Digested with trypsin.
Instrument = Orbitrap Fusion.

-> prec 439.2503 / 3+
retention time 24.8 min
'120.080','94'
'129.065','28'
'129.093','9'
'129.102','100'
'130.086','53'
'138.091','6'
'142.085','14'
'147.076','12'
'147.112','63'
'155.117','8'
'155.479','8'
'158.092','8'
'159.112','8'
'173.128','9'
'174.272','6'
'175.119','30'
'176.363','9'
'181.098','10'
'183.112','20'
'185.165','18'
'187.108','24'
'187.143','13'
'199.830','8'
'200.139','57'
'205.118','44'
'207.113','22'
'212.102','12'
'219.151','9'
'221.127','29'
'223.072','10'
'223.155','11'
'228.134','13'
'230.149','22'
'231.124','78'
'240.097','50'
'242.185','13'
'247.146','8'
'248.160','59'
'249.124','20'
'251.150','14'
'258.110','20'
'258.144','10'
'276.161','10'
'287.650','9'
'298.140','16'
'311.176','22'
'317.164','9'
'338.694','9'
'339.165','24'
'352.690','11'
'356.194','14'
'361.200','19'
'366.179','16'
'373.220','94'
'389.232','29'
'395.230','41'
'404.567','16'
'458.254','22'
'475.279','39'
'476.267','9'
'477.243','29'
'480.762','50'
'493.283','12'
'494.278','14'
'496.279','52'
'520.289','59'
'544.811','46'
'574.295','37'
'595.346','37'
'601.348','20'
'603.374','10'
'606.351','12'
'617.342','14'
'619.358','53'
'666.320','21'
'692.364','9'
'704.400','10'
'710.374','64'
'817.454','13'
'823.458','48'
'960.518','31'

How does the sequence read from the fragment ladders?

The precursor's neutral mass is 1314.729 Da, given m/z 439.2503 and charge 3+.

The y-ion series, read from the C-terminus, with a start of 19.018 (water plus a proton):
y1 147.112: +128.094 = K
y2 248.160: +101.048 = T
y3 395.230: +147.070 = F
y4 496.279: +101.049 = T
y5 595.346: +99.067 = V
y6 710.374: +115.028 = D
y7 823.458: +113.084 = L/I
y8 960.518: +137.060 = H
The last y ion falls 355.22 short of MH+, which corresponds to a gap, left open

Series: b; read from: N-terminus; start: a proton (1.007):
b2 228.134: +227.127 = a mass that would fit A + R, or L/I + N, or Q + V
b4 493.283: +265.149 = a mass that would fit H + K

Between the cleavages of b 228.134 and y 960.518, by the precursor mass: 128.09 = K

These singly charged ions give only part of the sequence: [gap 227.127]KHLDVTFTK. Any L could be I.

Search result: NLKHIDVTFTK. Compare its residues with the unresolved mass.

- NL: calculated 227.127, observed 227.127
Peptide mass: 1314.730 Da (calculated).

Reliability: 0.99
Ion assignments: [(120.08, "F immonium"), (129.10, "y1-H2O"), (130.09, "y1-NH3"), (147.11, "y1"), (200.14, "a2"), (221.13, "int TF-CO"), (223.16, "int HI-CO"), (228.13, "b2"), (230.15, "y2-H2O"), (242.19, "int LK"), (247.15, "b4^2"), (248.16, "y2"), (249.12, "int TF"), (251.15, "int HI"), (352.69, "b6-NH3^2"), (361.20, "b6^2"), (366.18, "int HID"), (395.23, "y3"), (475.28, "b4-H2O"), (476.27, "b4-NH3"), (480.76, "y8^2"), (493.28, "b4"), (496.28, "y4"), (544.81, "y9^2"), (595.35, "y5"), (601.35, "y10^2"), (692.36, "y6-H2O"), (710.37, "y6"), (823.46, "y7"), (960.52, "y8")]